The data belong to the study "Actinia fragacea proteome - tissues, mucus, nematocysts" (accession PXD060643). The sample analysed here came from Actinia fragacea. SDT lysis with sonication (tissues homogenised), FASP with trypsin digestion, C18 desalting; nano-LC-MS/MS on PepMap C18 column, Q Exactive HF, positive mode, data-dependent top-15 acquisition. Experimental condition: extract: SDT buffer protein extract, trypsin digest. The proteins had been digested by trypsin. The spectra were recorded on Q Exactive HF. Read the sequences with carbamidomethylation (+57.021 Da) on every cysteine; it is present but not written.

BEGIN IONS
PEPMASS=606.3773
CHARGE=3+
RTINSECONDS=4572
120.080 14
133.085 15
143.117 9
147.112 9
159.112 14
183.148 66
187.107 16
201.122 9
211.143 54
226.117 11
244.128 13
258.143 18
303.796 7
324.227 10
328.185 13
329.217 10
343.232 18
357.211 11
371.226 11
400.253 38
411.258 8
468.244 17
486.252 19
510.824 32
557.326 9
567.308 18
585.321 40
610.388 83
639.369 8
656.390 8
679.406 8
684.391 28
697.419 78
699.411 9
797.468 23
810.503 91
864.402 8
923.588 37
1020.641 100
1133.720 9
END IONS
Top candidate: VSGLLDVLPILSPLGPVK
Posterior probability: 99%
PTMs: none | Chemical formula: C86H149N19O23 | Error: +1.5 ppm | Matched intensity: 89% | Bond coverage: 13 of 17 | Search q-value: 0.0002 | Source protein: Beta-galactosidase (LOC116296428, A0A6P8HY59) | Residues: 384-401
What each peak is:
147.112 y1
159.112 a2
183.148 int. LP-CO
187.107 b2
201.122 int. LS
211.143 int. LP
226.117 b3-H2O
244.128 b3
258.143 int. SGL
324.227 int. LPI
328.185 int. LDV
329.217 a4
343.232 y3
357.211 b4
371.226 int. SGLL
400.253 y4
411.258 int. PILS
510.824 y10++
557.326 a6
567.308 b6-H2O
585.321 b6
610.388 y6
656.390 a7
679.406 y7-H2O
684.391 b7
697.419 y7
797.468 b8
810.503 y8
923.588 y9
1020.641 y10
1133.720 y11